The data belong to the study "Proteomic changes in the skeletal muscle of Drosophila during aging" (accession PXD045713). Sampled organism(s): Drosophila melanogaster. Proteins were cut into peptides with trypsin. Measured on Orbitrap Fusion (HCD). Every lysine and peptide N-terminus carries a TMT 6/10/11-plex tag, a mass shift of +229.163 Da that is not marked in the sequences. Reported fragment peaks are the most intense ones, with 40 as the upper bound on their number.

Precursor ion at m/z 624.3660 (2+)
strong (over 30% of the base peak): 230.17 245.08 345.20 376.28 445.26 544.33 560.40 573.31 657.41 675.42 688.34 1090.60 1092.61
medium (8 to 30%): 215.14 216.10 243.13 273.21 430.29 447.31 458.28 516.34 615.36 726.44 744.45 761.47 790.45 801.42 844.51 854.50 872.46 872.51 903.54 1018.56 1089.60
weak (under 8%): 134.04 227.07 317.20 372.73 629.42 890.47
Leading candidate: DLDDLAK
Certainty: 99%
Modified residues: only the fixed ones
Formula: C49[13C]8H96N10[15N]2O18
Theoretical neutral mass: 1246.7175 Da
Share of listed intensity explained: 52%
Cleavages seen: 6 of 6
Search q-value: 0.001
Protein match: Mitochondrial proton/calcium exchanger protein (Letm1, P91927)
Location: 912-918
Protein's organism: Drosophila melanogaster
Residues the ladder does not order: none
Interpreted peaks: b4 = 688.34 | tag ion = 230.17 | y3 = 560.40 | y4-H2O = 657.41 | b1 = 345.20 | b3 = 573.31 | y1 = 376.28 | y4 = 675.42 | y2 = 447.31 | b5 = 801.42 | b6 = 872.46 | y6 = 903.54 | y5 = 790.45 | b2 = 458.28 | a2 = 430.29 | prec-H2O^2 = 615.36 | a1 = 317.20